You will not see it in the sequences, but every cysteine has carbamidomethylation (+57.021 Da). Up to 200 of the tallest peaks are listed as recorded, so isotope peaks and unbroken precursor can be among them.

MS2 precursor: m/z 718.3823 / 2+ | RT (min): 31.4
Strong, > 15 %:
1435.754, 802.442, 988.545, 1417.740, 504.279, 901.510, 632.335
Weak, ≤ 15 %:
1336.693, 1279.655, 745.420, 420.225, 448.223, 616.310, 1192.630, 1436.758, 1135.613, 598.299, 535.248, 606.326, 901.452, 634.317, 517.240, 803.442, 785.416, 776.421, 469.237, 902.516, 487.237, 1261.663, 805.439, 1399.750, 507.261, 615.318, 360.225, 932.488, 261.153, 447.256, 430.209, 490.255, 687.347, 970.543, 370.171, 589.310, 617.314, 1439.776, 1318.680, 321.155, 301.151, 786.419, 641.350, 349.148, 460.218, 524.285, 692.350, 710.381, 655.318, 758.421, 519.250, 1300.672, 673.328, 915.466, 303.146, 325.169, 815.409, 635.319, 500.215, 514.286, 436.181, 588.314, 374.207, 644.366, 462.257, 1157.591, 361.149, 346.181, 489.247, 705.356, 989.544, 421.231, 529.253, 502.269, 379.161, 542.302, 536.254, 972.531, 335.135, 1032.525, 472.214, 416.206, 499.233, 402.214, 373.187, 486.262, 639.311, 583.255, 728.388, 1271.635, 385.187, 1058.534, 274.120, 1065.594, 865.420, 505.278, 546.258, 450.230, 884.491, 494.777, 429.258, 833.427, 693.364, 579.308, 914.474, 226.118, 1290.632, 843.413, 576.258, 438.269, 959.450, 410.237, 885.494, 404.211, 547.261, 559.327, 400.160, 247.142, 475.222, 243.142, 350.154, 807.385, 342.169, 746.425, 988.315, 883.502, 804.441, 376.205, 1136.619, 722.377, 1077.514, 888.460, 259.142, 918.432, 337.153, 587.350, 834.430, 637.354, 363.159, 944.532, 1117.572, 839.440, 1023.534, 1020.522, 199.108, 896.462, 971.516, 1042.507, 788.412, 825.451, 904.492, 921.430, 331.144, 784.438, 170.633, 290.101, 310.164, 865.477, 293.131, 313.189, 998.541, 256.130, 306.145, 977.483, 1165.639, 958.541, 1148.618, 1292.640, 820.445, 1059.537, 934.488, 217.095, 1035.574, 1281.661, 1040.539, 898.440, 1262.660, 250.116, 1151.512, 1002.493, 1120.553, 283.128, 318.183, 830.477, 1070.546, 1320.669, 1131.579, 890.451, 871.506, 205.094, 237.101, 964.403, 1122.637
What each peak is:
261.153,y2
360.225,y3
447.256,y4
504.279,y5
632.335,y6
745.420,y7
802.442,y8
901.510,y9
988.545,y10
494.777,y10++
1135.613,y11
1192.630,y12
1279.655,y13
1336.693,y14
301.151,b4
448.223,b5
535.248,b6
634.317,b7
932.488,b10
486.262,y5-H2O
615.318,y6-NH3
728.388,y7-NH3
784.438,y8-H2O
785.416,y8-NH3
883.502,y9-H2O
884.491,y9-NH3
970.543,y10-H2O
971.516,y10-NH3
588.314,y12-NH3++
1261.663,y13-H2O
1318.680,y14-H2O
226.118,b3-H2O
430.209,b5-H2O
517.240,b6-H2O
616.310,b7-H2O
673.328,b8-H2O
914.474,b10-H2O
915.466,b10-NH3
1058.534,b12-H2O
1157.591,b13-H2O
1271.635,b14-H2O
420.225,a5
606.326,a7
904.492,a10
1435.754,p
349.148,internal-GSGF
379.161,internal-SGFS
350.154,internal-GSGF M+1
421.231,a5 M+1
505.278,y5 M+1
536.254,b6 M+1
617.314,b7-H2O M+1
635.319,b7 M+1
746.425,y7 M+1
786.419,y8-NH3 M+1
803.442,y8 M+1
804.441,y8 M+2
885.494,y9-NH3 M+1
902.516,y9 M+1
989.544,y10 M+1
1059.537,b12-H2O M+1
1136.619,y11 M+1
1262.660,y13-H2O M+1
1436.758,p M+1
Proposed sequence: VGSGFSVGLQGSVNK
Probability: 99%
PTMs: none | Molecular formula: C62H102N18O21 | Calculated monoisotopic mass: 1434.7467 Da | Precursor error: +2.3 ppm | Intensity explained: 71% | Bonds covered: 13 of 14 | Termini: one end was not made by the enzyme | Order not fixed by the main ion series: N14-K15

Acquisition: The sample originates from Flavobacterium johnsoniae. Enzyme used for proteolysis: trypsin. Instrument for these spectra: timsTOF Pro.